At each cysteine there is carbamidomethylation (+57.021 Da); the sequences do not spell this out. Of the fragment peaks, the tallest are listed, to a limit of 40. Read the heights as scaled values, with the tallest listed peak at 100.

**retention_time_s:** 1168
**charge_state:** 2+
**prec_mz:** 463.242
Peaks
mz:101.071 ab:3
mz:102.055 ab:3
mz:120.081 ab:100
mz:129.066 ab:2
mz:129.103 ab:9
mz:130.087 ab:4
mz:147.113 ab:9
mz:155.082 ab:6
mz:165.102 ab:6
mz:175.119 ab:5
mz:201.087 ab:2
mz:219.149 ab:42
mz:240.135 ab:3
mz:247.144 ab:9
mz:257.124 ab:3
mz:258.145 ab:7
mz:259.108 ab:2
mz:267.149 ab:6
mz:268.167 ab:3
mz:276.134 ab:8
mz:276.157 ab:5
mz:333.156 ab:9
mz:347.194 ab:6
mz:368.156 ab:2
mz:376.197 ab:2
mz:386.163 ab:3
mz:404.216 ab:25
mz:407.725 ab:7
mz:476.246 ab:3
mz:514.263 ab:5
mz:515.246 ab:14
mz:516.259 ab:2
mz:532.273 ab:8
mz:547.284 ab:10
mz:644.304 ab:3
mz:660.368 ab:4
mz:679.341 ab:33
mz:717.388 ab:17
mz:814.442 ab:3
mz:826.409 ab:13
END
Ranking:
- VFFQGAEK, 0.99
Formula: C44H64N10O12
Measured neutral mass: 924.469 Da
Order not shown by the fragments: none
Peak assignments: {"147.11": "y1", "276.16": "y2", "347.19": "y3", "404.22": "y4", "532.27": "y5", "679.34": "y6", "826.41": "y7", "247.14": "b2", "129.10": "y1-H2O", "130.09": "y1-NH3", "258.15": "y2-H2O", "514.26": "y5-H2O", "515.25": "y5-NH3", "219.15": "a2", "129.07": "GA internal", "201.09": "AE internal", "257.12": "QGA internal", "276.13": "FQ internal", "333.16": "FQG internal", "101.07": "immonium Q", "102.06": "immonium E", "120.08": "immonium F"}

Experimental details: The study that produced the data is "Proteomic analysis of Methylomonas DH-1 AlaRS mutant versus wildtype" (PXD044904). Taxonomy: Methylomonas sp. Sample details: strain: DH-1; material: cells; medium: nitrate mineral salts medium with 20% methane. Proteolysis: trypsin. Acquisition: HCD on Q Exactive Plus.